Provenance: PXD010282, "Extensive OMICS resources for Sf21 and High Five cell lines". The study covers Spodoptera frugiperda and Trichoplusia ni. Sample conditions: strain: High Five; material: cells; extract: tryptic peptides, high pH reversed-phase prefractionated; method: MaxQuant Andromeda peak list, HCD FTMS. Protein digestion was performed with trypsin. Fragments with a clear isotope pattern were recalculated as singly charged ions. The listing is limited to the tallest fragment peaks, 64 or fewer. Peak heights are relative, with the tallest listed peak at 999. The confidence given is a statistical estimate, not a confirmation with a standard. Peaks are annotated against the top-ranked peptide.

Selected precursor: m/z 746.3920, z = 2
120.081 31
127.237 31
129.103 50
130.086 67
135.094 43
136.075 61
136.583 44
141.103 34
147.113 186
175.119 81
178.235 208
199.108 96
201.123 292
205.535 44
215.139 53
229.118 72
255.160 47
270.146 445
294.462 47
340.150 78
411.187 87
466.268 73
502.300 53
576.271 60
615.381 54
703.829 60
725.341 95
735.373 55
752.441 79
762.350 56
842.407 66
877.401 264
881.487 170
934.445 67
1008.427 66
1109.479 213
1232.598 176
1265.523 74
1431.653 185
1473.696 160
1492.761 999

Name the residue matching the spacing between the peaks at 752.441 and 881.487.
Gap of 129.046 observed, consistent with residue mass 129.043 for glutamate (E).

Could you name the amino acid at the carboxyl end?
Lysine, K.

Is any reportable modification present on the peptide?
Reportable modification: yes; cyclisation to pyroglutamate on the N-terminus.

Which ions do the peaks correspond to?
[(147.113, "y(1)"), (502.300, "y(4)"), (615.381, "y(5)"), (752.441, "y(6)"), (881.487, "y(7)"), (340.150, "b(3)"), (411.187, "b(4)"), (877.401, "b(8)"), (1232.598, "b(11)"), (129.103, "y(1)-H2O"), (130.086, "y(1)-NH3")]

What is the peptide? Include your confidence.
1. [-17.0265]-QLDASLEHLNQLK, 99%

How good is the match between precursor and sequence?
The theoretical m/z is 746.3937, which gives an error of -2.3 ppm.

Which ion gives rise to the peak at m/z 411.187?
The m/z 411.187 peak is b(4), meaning the first 4 residues (QLDA), charge 1+.

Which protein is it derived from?
Bromodomain adjacent to zinc finger domain protein 2B-like isoform X1 (LOC113504252, A0A7E5WPI5, Trichoplusia ni), residues 1358 to 1370.